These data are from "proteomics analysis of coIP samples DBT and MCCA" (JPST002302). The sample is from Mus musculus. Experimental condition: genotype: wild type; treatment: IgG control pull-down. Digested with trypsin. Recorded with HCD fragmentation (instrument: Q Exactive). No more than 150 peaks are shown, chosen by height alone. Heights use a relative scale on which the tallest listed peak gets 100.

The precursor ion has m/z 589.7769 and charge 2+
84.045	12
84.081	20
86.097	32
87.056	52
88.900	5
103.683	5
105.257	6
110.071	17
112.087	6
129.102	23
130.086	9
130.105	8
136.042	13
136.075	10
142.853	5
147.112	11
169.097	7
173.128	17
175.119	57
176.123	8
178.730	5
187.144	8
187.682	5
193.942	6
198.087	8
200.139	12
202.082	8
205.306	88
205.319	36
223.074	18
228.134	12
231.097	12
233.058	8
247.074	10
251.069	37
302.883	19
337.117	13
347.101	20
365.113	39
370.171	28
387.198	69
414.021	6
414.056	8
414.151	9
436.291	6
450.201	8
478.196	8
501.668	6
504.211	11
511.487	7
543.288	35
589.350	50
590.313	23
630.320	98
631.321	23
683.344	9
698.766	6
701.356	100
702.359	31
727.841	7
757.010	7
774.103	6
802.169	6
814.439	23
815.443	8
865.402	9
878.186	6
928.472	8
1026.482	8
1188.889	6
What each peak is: 175.119 y1, 387.198 y3, 543.288 y5, 630.320 y6, 701.356 y7, 814.439 y8, 251.069 b2, 365.113 b3, 478.196 b4, 370.171 y3-NH3, 683.344 y7-H2O, 233.058 b2-H2O, 347.101 b3-H2O, 136.042 a1, 223.074 a2, 337.117 a3, 450.201 a4, 200.139 int NL-CO, 202.082 int SN, 228.134 int NL, 86.097 imm L/I, 87.056 imm N, 112.087 imm R-NH3, 176.123 y1 isotope, 631.321 y6 isotope, 702.359 y7 isotope, 815.443 y8 isotope
Assignment: M(diox)SNLASGVPDR (prob. 90%)
Modified residues: dioxidation on M1; Mass error: -0.4 ppm; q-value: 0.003; Neutral mass: 1177.539 Da; Stretches of unproven order: M1-S2, G7-V8, P9-D10